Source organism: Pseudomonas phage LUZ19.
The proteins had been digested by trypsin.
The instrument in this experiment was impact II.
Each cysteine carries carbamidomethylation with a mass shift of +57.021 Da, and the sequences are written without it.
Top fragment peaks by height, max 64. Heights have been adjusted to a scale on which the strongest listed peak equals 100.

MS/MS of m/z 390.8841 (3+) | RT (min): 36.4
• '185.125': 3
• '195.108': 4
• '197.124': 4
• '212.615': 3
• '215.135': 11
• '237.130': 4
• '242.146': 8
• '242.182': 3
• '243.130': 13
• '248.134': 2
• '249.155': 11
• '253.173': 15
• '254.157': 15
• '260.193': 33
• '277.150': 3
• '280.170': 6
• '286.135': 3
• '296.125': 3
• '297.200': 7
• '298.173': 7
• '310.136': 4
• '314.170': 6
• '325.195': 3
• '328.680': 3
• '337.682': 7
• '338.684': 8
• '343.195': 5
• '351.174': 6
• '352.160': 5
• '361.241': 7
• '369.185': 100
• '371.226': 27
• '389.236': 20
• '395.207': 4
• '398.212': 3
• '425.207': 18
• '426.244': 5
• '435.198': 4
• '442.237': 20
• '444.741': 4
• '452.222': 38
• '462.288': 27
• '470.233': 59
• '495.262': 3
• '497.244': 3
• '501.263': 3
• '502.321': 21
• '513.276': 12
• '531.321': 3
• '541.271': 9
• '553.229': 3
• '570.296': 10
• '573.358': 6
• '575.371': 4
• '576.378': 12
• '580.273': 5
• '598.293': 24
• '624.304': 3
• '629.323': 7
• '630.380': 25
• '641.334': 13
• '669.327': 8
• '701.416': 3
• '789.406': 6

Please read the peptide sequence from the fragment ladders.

The precursor at m/z 390.8841, charge 3+, has a neutral mass of 1169.630 Da.

y series | from C-terminus | start H2O + H+ (19.018):
y2 260.193: +241.175 = a gap that may be K + L/I (this step gives no order)
y3 389.236: +129.043 = E
y4 502.321: +113.085 = L/I
y5 573.358: +71.037 = A
y6 630.380: +57.022 = G
y7 701.416: +71.036 = A
Subtract the last y ion from the whole peptide (MH+): 469.22 = a stretch of undetermined residues

b ladder, read from the N-terminal end, beginning with a proton (1.007):
b2 254.157: +253.150 = a gap that may be P + R (this step gives no order)
b3 369.185: +115.028 = D
b4 470.233: +101.048 = T
b5 541.271: +71.038 = A
b6 598.293: +57.022 = G
b7 669.327: +71.034 = A

So far the sequence reads (253.150 Da)DTAGALE(241.175 Da), with masses in place of the unread parts. Mass does not tell L from I, so L stands for either.

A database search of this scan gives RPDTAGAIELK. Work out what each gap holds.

253.150 Da is RP, whose residues add up to 253.154.
241.175 Da is LK, whose residues add up to 241.179.
Whole peptide: calculated 1169.640 Da, measured 1169.630.

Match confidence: 0.99
Annotated peaks: 237.130: b2-NH3+, 254.157: b2+, 260.193: y2+, 314.170: int AIE, 351.174: b3-H2O+, 352.160: b3-NH3+, 369.185: b3+, 371.226: y3-H2O+, 389.236: y3+, 442.237: a4+, 452.222: b4-H2O+, 470.233: b4+, 502.321: y4+, 513.276: a5+, 541.271: b5+, 570.296: a6+, 573.358: y5+, 580.273: b6-H2O+, 598.293: b6+, 630.380: y6+, 641.334: a7+, 669.327: b7+, 701.416: y7+